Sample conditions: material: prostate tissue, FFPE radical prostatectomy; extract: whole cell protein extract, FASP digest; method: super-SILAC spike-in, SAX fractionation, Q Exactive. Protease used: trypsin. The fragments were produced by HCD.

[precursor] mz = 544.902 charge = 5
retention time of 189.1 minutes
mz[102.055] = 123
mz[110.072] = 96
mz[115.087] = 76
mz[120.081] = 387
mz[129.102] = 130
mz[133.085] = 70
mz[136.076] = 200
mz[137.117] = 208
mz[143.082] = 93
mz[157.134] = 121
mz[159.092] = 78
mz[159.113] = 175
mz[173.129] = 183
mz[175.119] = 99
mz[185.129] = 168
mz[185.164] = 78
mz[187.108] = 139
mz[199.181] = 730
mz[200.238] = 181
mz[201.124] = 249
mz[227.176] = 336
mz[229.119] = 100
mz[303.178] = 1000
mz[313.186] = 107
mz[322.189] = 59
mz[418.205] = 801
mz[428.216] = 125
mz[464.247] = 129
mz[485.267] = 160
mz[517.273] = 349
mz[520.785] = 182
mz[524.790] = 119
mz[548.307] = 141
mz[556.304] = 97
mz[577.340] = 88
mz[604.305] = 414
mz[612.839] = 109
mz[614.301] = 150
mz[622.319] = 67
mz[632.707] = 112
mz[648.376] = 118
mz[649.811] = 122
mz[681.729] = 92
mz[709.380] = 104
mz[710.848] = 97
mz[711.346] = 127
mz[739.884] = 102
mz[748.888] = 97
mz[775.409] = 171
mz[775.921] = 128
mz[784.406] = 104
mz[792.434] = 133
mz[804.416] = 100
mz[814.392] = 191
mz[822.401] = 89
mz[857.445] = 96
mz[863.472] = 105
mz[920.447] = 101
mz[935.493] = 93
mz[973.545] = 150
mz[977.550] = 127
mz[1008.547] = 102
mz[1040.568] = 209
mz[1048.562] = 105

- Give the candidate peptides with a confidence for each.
  LIEEKGAVEALAAALAHISGATSVDQR
Chance of being right: 0.99

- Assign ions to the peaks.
  102.055 = immonium E | 110.072 = immonium H | 115.087 = int(AA-CO) | 143.082 = int(AA) | 157.134 = int(AL-CO) | 159.113 = int(SV-CO) | 173.129 = int(IS-CO) | 175.119 = y1 | 185.129 = int(AL) | 187.108 = int(SV) | 199.181 = a2 | 201.124 = int(IS) | 227.176 = b2 | 229.119 = int(VE) | 303.178 = y2 | 322.189 = int(LAH) | 418.205 = y3 | 485.267 = b4 | 517.273 = y4 | 520.785 = b10²⁺ | 604.305 = y5 | 612.839 = b12²⁺ | 648.376 = b13²⁺ | 739.884 = y15-H2O²⁺ | 748.888 = y15²⁺ | 775.409 = y16-H2O²⁺ | 784.406 = y16²⁺ | 920.447 = y9 | 1008.547 = b21²⁺ | 1040.568 = b10

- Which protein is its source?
  Nucleolar RNA helicase 2 (DDX21, Q9NR30), residues 601 to 627.

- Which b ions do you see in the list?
  b2, b4, b10, b12, b13 and b21.

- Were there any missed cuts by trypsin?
  1 in total, after K5.

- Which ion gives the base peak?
  The peak at m/z 303.178 is assigned to y2, which represents the last 2 residues (QR), charge 1+.